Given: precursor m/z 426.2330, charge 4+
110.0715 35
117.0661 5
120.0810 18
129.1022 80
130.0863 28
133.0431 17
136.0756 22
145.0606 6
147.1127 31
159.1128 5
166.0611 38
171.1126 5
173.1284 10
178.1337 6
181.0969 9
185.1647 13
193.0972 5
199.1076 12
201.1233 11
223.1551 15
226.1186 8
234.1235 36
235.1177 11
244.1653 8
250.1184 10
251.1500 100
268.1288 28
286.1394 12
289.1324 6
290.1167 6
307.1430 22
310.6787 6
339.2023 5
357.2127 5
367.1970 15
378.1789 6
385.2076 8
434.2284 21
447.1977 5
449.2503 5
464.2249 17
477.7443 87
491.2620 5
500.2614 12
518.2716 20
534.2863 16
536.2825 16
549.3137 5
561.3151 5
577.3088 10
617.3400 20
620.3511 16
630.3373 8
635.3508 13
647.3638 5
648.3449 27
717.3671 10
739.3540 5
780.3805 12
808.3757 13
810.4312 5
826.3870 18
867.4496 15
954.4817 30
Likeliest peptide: IHPTSVISGYRLAC[+57.0215]K, probability 0.99
Mods: carbamidomethylation on C14 | Calculated mass: 1700.9032 Da | Bond coverage: 12 of 14 | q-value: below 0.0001 | Protein: T-complex protein 1 subunit alpha (Tcp1, P11983) | Protein's organism: Mus musculus | Observed mass: 1700.903 Da
Fragment ions: 147.11 -> y1; 307.14 -> y2; 378.18 -> y3; 491.26 -> y4; 647.36 -> y5; 810.43 -> y6; 867.45 -> y7; 434.23 -> y7^2; 954.48 -> y8; 477.74 -> y8^2; 534.29 -> y9^2; 251.15 -> b2; 449.25 -> b4; 536.28 -> b5; 635.35 -> b6; 129.10 -> y1-H2O; 130.09 -> y1-NH3; 289.13 -> y2-H2O; 290.12 -> y2-NH3; 630.34 -> y5-NH3; 518.27 -> b5-H2O; 617.34 -> b6-H2O; 223.16 -> a2; 117.07 -> internal-SG-CO; 145.06 -> internal-SG; 171.11 -> internal-PT-CO; 173.13 -> internal-IS-CO; 181.10 -> internal-PT-H2O; 199.11 -> internal-PT; 201.12 -> internal-IS; 235.12 -> internal-HP; 268.13 -> internal-PTS-H2O; 286.14 -> internal-PTS; 357.21 -> internal-VISG; 385.21 -> internal-PTSV; 464.22 -> internal-SGYR; 110.07 -> Imm-H; 133.04 -> Imm-C(cam); 136.08 -> Imm-Y

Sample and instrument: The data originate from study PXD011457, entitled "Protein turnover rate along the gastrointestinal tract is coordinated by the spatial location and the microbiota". Organism(s): Mus musculus. Sample conditions: fraction: SAX fraction pH 11. Peptides were generated by digestion with trypsin. Fragmentation: HCD.